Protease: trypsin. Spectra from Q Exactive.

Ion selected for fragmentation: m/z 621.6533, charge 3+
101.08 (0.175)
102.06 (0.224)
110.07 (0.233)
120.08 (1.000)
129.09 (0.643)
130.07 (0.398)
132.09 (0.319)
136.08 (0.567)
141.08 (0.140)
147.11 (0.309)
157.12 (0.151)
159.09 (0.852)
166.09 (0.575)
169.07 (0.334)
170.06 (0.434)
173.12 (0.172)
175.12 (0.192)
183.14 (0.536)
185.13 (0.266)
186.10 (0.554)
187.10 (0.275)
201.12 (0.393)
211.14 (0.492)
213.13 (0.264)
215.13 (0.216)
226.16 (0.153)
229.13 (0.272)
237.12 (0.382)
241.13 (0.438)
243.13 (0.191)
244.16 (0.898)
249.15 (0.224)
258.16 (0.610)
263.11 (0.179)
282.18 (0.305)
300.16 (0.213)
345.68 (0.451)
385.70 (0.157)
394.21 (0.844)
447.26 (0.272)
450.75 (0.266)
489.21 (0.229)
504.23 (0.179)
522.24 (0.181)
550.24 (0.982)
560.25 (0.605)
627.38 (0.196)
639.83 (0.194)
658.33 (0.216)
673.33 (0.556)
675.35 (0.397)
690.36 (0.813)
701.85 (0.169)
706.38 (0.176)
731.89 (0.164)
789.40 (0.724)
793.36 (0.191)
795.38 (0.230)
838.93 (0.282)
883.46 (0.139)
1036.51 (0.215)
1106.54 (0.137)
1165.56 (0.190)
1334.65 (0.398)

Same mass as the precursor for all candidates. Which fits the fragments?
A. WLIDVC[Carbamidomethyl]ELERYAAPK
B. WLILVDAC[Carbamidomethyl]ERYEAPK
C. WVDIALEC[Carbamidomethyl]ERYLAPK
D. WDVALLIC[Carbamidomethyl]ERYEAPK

C - WVDIALEC[Carbamidomethyl]ERYLAPK. Ion types: b and y; matched: 3 for A, 3 for B, 9 for C and 6 for D.

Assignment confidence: secure, 99%
Annotated peaks: 136.08 (imm Y); 147.11 (y1); 159.09 (imm W); 226.16 (y2-H2O); 244.16 (y2); 258.16 (a2); 282.18 (internal-LAP); 639.83 (y10++); 675.35 (y11++); 731.89 (y12++); 789.40 (y13++); 838.93 (y14++); 1036.51 (y8); 1165.56 (y9)